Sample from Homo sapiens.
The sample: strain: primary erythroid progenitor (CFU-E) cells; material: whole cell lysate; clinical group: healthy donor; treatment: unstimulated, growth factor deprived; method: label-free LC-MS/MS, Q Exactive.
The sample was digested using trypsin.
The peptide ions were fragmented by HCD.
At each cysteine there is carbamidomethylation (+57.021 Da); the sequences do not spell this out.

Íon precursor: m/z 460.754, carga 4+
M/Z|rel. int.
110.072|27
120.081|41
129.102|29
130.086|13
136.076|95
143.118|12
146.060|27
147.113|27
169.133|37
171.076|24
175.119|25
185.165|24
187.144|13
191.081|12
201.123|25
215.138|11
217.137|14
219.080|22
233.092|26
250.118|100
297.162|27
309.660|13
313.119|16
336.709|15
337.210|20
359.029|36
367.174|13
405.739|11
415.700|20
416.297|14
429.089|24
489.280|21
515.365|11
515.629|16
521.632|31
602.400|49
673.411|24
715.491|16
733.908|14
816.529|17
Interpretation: NYPPWQHTTLSVLRK (prob. 99%)
Formula: C85H130N24O22
Theoretical neutral mass: 1838.9792 Da
Bonds covered: 8 of 14
Source protein: Leucine--tRNA ligase, cytoplasmic (LARS1, Q9P2J5)
Location: 943-957
Organism: Homo sapiens
Precursor neutral mass: 1838.987 Da
Peak labels: 147.113 [y1+]; 416.297 [y3+]; 515.365 [y4+]; 602.400 [y5+]; 715.491 [y6+]; 816.529 [y7+]; 489.280 [y12+++]; 521.632 [y13+++]; 129.102 [y1-H2O+]; 130.086 [y1-NH3+]; 250.118 [a2+]; 187.144 [internal TL-CO]; 201.123 [internal LS]; 215.138 [internal TL]; 367.174 [internal QHT]; 110.072 [imm H]; 136.076 [imm Y]